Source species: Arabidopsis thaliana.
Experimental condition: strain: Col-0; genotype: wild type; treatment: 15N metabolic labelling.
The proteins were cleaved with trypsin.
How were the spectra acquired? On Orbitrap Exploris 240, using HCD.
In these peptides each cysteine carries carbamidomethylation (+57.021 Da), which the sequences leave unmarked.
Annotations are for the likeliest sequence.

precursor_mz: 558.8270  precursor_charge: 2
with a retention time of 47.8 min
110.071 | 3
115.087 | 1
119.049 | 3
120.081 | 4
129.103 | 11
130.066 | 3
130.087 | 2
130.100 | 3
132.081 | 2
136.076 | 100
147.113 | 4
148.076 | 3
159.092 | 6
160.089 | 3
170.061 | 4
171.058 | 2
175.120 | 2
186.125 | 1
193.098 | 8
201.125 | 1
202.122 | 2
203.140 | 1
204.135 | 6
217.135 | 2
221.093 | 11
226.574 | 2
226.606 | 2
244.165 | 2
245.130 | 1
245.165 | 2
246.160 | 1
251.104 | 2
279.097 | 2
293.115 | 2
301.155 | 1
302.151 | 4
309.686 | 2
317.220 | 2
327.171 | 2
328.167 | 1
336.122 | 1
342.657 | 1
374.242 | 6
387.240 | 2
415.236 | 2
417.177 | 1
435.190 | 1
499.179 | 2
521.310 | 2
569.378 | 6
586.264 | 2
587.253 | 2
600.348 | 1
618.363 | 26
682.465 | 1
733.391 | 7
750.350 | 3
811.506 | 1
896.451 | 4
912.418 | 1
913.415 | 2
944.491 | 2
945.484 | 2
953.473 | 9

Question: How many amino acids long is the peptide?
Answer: It contains 10 residues.

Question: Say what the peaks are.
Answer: 115.087 [a2], 136.076 [imm. Y], 175.120 [y1], 246.160 [y2], 417.177 [b4-H2O], 435.190 [b4], 569.378 [y5], 682.465 [y6], 811.506 [y7]

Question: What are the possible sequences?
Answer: AAYEIPIIAR - 99%